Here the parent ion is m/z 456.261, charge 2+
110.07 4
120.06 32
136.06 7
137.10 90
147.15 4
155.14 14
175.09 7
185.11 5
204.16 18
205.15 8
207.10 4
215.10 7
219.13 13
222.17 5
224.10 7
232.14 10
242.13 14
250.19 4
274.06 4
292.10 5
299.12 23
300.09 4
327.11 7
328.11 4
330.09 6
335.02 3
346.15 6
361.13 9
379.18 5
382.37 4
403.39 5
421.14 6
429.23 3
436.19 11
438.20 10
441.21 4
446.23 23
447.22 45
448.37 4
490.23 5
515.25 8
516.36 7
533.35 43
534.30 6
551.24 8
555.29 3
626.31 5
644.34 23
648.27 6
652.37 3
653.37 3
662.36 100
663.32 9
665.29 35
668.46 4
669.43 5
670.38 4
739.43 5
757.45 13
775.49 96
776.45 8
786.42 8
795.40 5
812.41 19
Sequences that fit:
#1 K(+8.01)IESFGSK(+8.01), high
Modifications: a heavy SILAC label on K1 and a heavy SILAC label on K8; Molecular formula: C28[13C]12H66N6[15N]4O13; Monoisotopic mass: 910.5095 Da; Explained intensity: 67%; Cleavages seen: 7 of 7; Protein: Peptidyl-prolyl cis-trans isomerase F, mitochondrial (PPIF, P30405); Protein positions: 183-190
Fragment annotation: {"y(6)": 662.36, "y(7)": 775.49, "y(1)-H2O": 137.10, "p-H2O(2+)": 447.22, "y(5)": 533.35, "immonium F": 120.06, "y(4)": 446.23, "y(6)-H2O": 644.34, "y(3)": 299.12, "y(2)": 242.13, "y(1)": 155.14, "b(7)": 757.45, "b(2)-H2O": 232.14, "y(6) iso1": 663.32, "b(3)-H2O": 361.13, "y(5)-H2O": 515.25, "y(7) iso1": 776.45, "y(5) iso1": 534.30, "a(2)": 222.17, "b(7)-H2O": 739.43, "b(2)": 250.19, "b(6)-NH3": 653.37, "b(6)-H2O": 652.37, "y(4)-NH3": 429.23}

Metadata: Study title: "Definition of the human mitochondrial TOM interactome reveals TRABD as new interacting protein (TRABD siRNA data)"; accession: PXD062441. Species sampled: Homo sapiens. Conditions of this sample: strain: HEK293 Flp-In T-REx; material: whole cell lysate; medium: SILAC DMEM high glucose with 10% dialyzed FBS; time: 72 h after siRNA transfection; silac mix: TRABD siRNA versus non-targeting siRNA. Digestion was done with trypsin. MS/MS on Orbitrap Ascend, fragmentation by HCD. Fragments were measured at unit resolution, so match them within 0.5 m/z.